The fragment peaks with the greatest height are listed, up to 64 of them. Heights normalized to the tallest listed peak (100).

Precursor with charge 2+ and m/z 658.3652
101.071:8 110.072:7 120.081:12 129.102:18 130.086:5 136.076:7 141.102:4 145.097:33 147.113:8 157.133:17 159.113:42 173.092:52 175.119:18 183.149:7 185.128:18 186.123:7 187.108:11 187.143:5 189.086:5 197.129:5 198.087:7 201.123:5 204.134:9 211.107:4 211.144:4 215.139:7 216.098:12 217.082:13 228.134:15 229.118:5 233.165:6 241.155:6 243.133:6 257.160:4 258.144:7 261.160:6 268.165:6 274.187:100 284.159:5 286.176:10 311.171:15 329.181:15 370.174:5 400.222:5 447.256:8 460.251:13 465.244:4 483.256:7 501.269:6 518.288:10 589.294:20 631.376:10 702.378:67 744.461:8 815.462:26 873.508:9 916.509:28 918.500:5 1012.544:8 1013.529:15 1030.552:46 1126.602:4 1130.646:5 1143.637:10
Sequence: TAINTILEADVR, very high, 99%
Molecular formula: C56H98N16O20 | Monoisotopic mass: 1314.7143 Da | Bond coverage: 9 of 11 | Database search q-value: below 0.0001 | Source protein: ATP-binding cassette sub-family F member 1 (Dmel\CG1703, Q9VYW4) | Protein positions: 423-434 | Taxon: Drosophila melanogaster | Neutral mass: 1314.716 Da | Residues the ladder does not order: T1-A2, A9-D10
Ion assignments:
145.10	a(2)+
157.13	AI-CO internal
173.09	b(2)+
175.12	y(1)+
185.13	AI internal
187.14	TI-CO internal
197.13	TI-H2O internal
198.09	NT-H2O internal
215.14	TI internal
216.10	NT internal
228.13	IN internal
243.13	LE internal
257.16	y(2)-NH3+
268.17	b(3)-H2O+
274.19	y(2)+
286.18	b(3)+
311.17	INT-H2O internal
329.18	INT internal
400.22	b(4)+
460.25	y(4)+
483.26	b(5)-H2O+
501.27	b(5)+
589.29	y(5)+
702.38	y(6)+
815.46	y(7)+
916.51	y(8)+
1012.54	y(9)-H2O+
1013.53	y(9)-NH3+
1030.55	y(9)+
1126.60	y(10)-NH3+
1143.64	y(10)+

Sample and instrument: The sample material stems from Drosophila melanogaster. Digest: trypsin. Acquired on Q Exactive with HCD.